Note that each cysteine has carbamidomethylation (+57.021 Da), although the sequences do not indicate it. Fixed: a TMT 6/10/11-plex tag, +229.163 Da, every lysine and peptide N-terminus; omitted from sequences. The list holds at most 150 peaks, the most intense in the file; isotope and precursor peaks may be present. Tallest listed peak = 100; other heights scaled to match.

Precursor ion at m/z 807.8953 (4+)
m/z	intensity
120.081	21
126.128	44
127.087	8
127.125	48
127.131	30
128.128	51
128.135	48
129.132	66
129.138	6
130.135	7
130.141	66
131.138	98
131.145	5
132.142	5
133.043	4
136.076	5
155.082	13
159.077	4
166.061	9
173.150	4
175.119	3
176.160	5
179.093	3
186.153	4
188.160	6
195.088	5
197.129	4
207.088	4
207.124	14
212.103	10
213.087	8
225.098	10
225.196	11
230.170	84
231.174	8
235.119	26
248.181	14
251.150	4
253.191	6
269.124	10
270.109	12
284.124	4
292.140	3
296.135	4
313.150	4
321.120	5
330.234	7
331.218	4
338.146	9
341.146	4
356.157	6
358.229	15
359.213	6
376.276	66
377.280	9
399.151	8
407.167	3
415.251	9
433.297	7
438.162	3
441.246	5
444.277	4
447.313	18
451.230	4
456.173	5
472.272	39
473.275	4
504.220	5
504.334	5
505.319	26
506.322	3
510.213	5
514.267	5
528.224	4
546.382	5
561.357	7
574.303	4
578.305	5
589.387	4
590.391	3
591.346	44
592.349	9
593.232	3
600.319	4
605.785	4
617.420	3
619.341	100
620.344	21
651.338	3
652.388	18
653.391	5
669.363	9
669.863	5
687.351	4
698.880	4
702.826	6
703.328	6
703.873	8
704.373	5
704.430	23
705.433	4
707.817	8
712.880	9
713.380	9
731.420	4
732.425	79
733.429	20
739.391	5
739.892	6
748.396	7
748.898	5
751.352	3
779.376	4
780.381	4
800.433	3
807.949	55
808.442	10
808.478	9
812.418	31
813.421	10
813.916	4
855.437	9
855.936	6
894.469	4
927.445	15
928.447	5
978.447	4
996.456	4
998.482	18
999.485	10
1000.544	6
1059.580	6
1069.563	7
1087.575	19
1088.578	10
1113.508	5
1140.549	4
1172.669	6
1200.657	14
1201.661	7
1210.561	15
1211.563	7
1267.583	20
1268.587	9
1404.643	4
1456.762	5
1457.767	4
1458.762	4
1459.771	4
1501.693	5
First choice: QGGFLPGGGSLHSAMTPHGPDADCFEK 0.99
Elemental formula: C135[13C]8H216N36[15N]2O43S2
Calculated mass: 3227.5534 Da
Mass error: -0.4 ppm
Intensity explained: 82%
Bond coverage: 22 of 26
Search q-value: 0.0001
Protein match: Homogentisate 1,2-dioxygenase (Hgd, O09173)
Order not fixed by the main ion series: P6-G9, M15-T16
Peaks accounted for:
- 120.081: imm F
- 126.128: tag reporter
- 127.087: internal PG-CO
- 127.125: tag reporter
- 127.131: tag reporter
- 128.128: tag reporter
- 128.135: tag reporter
- 129.132: tag reporter
- 129.138: tag reporter
- 130.135: tag reporter
- 130.141: tag reporter
- 131.138: tag reporter
- 131.145: tag reporter
- 132.142: tag reporter iso1
- 133.043: imm C(cam)
- 155.082: internal PG
- 159.077: internal SA
- 195.088: internal HG
- 207.088: internal HS-H2O
- 207.124: internal PH-CO
- 212.103: internal PGG
- 213.087: internal PD
- 225.098: internal HS
- 230.170: tag ion
- 231.174: tag ion iso1
- 235.119: internal PH
- 251.150: internal LH
- 269.124: internal PGGG
- 270.109: internal GPD
- 284.124: internal PDA
- 292.140: internal PHG
- 296.135: internal HSA
- 330.234: a1
- 341.146: internal GPDA
- 356.157: internal PGGGS
- 358.229: b1
- 376.276: y1
- 377.280: y1 iso1
- 399.151: internal PDAD
- 407.167: internal HGPD
- 415.251: b2
- 444.277: a3
- 472.272: b3
- 473.275: b3 iso1
- 504.220: internal PHGPD
- 505.319: y2
- 506.322: y2 iso1
- 591.346: a4
- 592.349: a4 iso1
- 605.785: y8++
- 619.341: b4
- 620.344: b4 iso1
- 652.388: y3
- 653.391: y3 iso1
- 669.363: b12++
- 669.863: b12++ iso1
- 702.826: y10++
- 703.328: y10++ iso1
- 703.873: b13-H2O++
- 704.373: b13-H2O++ iso1
- 704.430: a5
- 705.433: a5 iso1
- 712.880: b13++
- 713.380: b13++ iso1
- 732.425: b5
- 733.429: b5 iso1
- 739.391: b14-H2O++
- 739.892: b14-H2O++ iso1
- 748.396: b14++
- 748.898: b14++ iso1
- 751.352: y11++
- 812.418: y4
- 813.421: y4 iso1
- 855.437: b16-H2O++
- 855.936: b16-H2O++ iso1
- 927.445: y5
- 928.447: y5 iso1
- 998.482: y6
- 999.485: y6 iso1
- 1000.544: b9
- 1059.580: a10
- 1069.563: b10-H2O
- 1087.575: b10
- 1088.578: b10 iso1
- 1113.508: y7
- 1172.669: a11
- 1200.657: b11
- 1201.661: b11 iso1
- 1210.561: y8
- 1211.563: y8 iso1
- 1267.583: y9
- 1268.587: y9 iso1
- 1404.643: y10
- 1501.693: y11

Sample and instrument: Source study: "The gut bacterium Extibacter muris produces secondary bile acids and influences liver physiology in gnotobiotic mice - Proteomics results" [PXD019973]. The biological source of the sample is Mus musculus. Experimental condition: material: liver. Digestion of the proteins employed trypsin. MS instrument: Q Exactive HF.